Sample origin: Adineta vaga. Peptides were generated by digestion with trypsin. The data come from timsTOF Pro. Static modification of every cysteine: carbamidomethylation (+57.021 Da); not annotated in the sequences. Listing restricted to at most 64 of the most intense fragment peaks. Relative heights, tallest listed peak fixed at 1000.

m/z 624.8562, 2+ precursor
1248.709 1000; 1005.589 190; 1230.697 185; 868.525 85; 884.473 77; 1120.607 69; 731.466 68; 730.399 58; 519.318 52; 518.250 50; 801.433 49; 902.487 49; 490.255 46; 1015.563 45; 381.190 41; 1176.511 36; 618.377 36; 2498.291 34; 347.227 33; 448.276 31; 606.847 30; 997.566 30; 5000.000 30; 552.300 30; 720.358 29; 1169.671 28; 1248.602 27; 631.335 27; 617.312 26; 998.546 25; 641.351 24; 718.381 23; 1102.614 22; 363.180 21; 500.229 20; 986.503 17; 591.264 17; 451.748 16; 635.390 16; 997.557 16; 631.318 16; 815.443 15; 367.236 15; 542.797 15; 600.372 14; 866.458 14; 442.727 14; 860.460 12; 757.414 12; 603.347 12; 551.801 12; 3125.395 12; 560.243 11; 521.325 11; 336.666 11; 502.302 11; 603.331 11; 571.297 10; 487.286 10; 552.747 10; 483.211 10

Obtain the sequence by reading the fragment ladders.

The precursor, m/z 624.8562 with charge state 2+, has neutral mass 1247.698 Da.

The y ions, taken from the C-terminus, build up from water plus a proton (19.018):
y 347.227: +328.209 = an unread stretch
y 448.276: +101.049 = T
y 519.318: +71.042 = A
y 618.377: +99.059 = V
y 731.466: +113.089 = L/I
y 868.525: +137.059 = H
y 1005.589: +137.064 = H
y 1120.607: +115.018 = D
Interval from the last y ion to the full peptide (MH+): 128.10 = K

The b series goes from the N-terminus, and its starting value is a proton (1.007):
b 381.190: +380.183 = an unread stretch
b 518.250: +137.060 = H
b 631.335: +113.085 = L/I
b 730.399: +99.064 = V
b 801.433: +71.034 = A
b 902.487: +101.054 = T
b 1015.563: +113.076 = L/I
b 1102.614: +87.051 = S
Delta (MH+ - H2O - last b): 128.08 = K

The peptide KDHHLVATISK is the match, with a theoretical mass of 1247.699 Da. These steps cannot tell L from I.

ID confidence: firm, 99%
Peak labels:
- 347.227: y3
- 448.276: y4
- 519.318: y5
- 618.377: y6
- 731.466: y7
- 868.525: y8
- 1005.589: y9
- 1120.607: y10
- 381.190: b3
- 518.250: b4
- 631.335: b5
- 730.399: b6
- 801.433: b7
- 902.487: b8
- 451.748: b8^2+
- 1015.563: b9
- 1102.614: b10
- 551.801: b10^2+
- 600.372: y6-H2O
- 552.300: y10-NH3^2+
- 363.180: b3-H2O
- 500.229: b4-H2O
- 884.473: b8-H2O
- 997.557: b9-H2O
- 998.546: b9-NH3
- 542.797: b10-H2O^2+
- 490.255: a4
- 1248.709: p